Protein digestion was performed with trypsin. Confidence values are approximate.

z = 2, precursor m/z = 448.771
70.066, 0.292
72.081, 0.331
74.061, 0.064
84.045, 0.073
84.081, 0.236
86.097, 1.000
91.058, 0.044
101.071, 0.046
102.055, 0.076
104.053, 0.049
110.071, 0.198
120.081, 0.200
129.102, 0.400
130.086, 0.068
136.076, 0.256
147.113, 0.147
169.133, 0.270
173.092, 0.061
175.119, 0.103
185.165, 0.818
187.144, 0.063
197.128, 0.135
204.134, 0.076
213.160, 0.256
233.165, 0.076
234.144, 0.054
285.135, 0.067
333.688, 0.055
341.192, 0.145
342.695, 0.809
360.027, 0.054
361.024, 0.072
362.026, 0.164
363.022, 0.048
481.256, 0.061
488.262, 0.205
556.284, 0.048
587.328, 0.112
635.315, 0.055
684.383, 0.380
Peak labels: 86.097 -> Imm-L/I, 185.165 -> a2, 342.695 -> y6 2+, 129.102 -> y1-H2O, 684.383 -> y6, 72.081 -> Imm-V, 70.066 -> Imm-P, 169.133 -> internal VP-CO, 213.160 -> b2, 84.081 -> Imm-K-NH3, 488.262 -> y4, 120.081 -> Imm-F, 110.071 -> Imm-H, 147.113 -> y1, 341.192 -> y3, 197.128 -> internal VP, 587.328 -> y5, 204.134 -> y2, 130.086 -> y1-NH3, 285.135 -> internal FH, 481.256 -> internal PVFH
Proposed sequence: IVPVFHGK
Match probability: 99%
Molecular formula: C44H69N11O9